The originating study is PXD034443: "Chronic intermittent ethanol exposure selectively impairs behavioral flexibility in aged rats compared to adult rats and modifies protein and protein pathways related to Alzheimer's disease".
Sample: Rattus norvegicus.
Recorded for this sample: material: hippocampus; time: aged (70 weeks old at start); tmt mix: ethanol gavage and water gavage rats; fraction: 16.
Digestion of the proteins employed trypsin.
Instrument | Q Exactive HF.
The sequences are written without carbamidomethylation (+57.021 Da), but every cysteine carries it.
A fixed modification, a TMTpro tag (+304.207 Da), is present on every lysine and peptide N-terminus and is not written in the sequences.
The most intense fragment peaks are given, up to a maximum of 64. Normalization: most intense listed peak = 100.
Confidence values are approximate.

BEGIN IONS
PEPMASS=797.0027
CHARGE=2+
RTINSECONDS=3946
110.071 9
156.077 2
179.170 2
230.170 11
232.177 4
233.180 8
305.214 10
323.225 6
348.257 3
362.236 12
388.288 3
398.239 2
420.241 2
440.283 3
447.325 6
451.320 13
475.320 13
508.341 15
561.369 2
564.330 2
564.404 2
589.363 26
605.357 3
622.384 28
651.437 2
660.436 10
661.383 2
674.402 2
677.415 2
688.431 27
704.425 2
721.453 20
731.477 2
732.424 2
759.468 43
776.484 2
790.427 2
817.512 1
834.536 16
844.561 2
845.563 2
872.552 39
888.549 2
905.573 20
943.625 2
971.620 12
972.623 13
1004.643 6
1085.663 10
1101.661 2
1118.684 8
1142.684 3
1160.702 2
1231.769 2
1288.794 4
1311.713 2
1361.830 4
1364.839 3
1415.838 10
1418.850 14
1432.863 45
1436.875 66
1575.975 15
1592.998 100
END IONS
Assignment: GINVALVNGK (99%)
Precursor error: +0.1 ppm | Matched intensity: 67% | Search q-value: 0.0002 | Protein's organism: Rattus norvegicus | Observed mass: 1591.991 Da | Order taken from the database: none
Assigned peaks:
precursor: 1592.998
b5: 759.468
b6: 872.552
y3: 622.384
b4: 688.431
b3: 589.363
y4: 721.453
y6: 905.573
y5: 834.536
y2: 508.341
y1: 451.320
b7+i: 972.623
b2: 475.320
b1: 362.236
b7: 971.620
a4: 660.436
whole tag: 305.214
b8: 1085.663
y8: 1118.684
a2: 447.325
y7: 1004.643
y3-NH3: 605.357
b9: 1142.684
y6-NH3: 888.549
a7: 943.625
y8-NH3: 1101.661
a3: 561.369
a5: 731.477
y4-NH3: 704.425
a6+i: 845.563
int INVA: 398.239
y9: 1231.769
a6: 844.561
y5-NH3: 817.512